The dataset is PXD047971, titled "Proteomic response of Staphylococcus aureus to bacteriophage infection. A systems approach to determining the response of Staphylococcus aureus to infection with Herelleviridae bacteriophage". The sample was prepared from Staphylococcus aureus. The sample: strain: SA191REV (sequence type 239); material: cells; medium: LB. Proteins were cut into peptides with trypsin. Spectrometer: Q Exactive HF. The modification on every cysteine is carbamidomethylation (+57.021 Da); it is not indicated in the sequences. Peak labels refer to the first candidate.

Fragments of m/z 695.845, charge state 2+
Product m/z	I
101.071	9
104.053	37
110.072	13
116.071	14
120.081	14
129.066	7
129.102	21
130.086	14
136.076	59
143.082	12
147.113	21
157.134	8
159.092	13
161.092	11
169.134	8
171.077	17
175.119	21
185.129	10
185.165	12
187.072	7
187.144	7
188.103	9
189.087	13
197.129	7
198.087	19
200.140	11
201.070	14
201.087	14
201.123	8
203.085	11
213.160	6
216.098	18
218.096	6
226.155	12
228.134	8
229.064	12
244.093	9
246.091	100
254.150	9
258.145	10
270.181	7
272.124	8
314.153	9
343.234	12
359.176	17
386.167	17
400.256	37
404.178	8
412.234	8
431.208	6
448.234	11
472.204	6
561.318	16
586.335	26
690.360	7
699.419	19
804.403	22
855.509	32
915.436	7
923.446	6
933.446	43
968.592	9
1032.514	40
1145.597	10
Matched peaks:
246.091  b(2)
933.446  y(7)
1032.514  y(8)
104.053  immonium M
804.403  y(6)
175.119  y(1)
359.176  b(3)
561.318  y(4)
229.064  b(2)-17
448.234  y(3)
1145.597  y(9)
915.436  y(7)-18
690.360  y(5)
218.096  a(2)
431.208  y(3)-17
472.204  int VENE
Best match: MNIVENEICIR
ID confidence: 99%
Mods: only the fixed ones
Theoretical neutral mass: 1389.6745 Da
Matched intensity: 36%
Bond coverage: 8 of 10
Order not shown by the fragments: M1-N2, C9-I10